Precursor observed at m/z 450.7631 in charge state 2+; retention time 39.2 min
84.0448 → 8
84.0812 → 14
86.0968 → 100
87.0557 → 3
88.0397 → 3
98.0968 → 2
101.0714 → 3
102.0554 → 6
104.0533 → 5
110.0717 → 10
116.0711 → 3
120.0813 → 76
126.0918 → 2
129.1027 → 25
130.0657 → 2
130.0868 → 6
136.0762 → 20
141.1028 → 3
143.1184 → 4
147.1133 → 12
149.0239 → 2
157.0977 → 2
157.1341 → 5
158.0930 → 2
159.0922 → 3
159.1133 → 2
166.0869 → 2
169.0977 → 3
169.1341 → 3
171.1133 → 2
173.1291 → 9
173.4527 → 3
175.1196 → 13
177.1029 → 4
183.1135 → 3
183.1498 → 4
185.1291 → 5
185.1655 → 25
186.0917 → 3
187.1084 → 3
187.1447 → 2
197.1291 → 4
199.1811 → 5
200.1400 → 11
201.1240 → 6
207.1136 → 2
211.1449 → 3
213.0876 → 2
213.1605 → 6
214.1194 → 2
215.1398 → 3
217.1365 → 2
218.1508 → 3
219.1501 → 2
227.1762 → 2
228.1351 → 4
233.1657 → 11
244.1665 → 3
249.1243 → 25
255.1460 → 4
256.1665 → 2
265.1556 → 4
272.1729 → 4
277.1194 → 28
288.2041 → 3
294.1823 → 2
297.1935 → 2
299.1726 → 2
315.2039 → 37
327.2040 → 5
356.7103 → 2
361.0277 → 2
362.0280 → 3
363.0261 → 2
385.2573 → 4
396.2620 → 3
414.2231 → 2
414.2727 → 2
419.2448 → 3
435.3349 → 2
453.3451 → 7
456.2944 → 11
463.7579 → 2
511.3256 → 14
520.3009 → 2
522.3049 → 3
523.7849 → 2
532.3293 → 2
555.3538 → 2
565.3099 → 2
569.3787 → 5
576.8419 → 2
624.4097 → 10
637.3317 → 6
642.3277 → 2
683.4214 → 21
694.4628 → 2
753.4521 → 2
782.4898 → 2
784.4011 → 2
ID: FELPVPAK (99%)
Modified residues: none | Chemical formula: C44H69N9O11 | Neutral mass: 899.512 Da | Order taken from the database: none
Fragment annotation: 84.0448 immonium E-H2O; 84.0812 immonium K-NH3; 86.0968 immonium L/I; 102.0554 immonium E; 120.0813 immonium F; 129.1027 y(1)-H2O; 130.0868 y(1)-NH3; 141.1028 int(PA-CO); 147.1133 y(1); 169.0977 int(PA); 169.1341 int(PV-CO); 183.1498 int(LP-CO); 197.1291 int(PV); 200.1400 y(2)-H2O; 201.1240 y(2)-NH3; 211.1449 int(LP); 218.1508 y(2); 249.1243 a(2); 256.1665 y(5)++; 277.1194 b(2); 294.1823 int(PVP); 297.1935 y(3)-H2O; 315.2039 y(3); 396.2620 y(4)-H2O; 414.2727 y(4); 511.3256 y(5); 624.4097 y(6); 753.4521 y(7)

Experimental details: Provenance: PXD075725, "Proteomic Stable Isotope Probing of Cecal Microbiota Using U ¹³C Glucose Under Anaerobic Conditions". enzyme=trypsin. The mass spectrometer used was Orbitrap Fusion Lumos, with HCD as the fragmentation method.